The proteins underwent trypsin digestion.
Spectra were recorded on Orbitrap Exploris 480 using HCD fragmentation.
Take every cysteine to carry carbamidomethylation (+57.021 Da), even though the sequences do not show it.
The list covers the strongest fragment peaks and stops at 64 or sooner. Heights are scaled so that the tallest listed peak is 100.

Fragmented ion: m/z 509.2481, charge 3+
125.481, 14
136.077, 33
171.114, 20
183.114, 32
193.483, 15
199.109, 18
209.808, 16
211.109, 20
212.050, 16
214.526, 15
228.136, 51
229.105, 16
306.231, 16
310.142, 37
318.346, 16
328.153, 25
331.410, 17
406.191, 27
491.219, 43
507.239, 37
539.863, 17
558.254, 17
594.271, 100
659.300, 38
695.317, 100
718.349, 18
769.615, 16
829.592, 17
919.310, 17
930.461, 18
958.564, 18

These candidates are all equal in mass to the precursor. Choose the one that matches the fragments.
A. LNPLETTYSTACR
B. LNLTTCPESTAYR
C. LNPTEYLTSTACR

Answer: C
Matched ions (b and y): 4 for A, 1 for B and 6 for C.

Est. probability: 99%
Marked peaks: 136.08: imm. Y; 171.11: int(PT-CO); 199.11: int(PT); 211.11: b2-NH3; 228.14: b2; 310.14: int(PTE-H2O); 328.15: int(PTE); 406.19: y3; 491.22: int(PTEY); 507.24: y4; 594.27: y5; 695.32: y6; 718.35: b6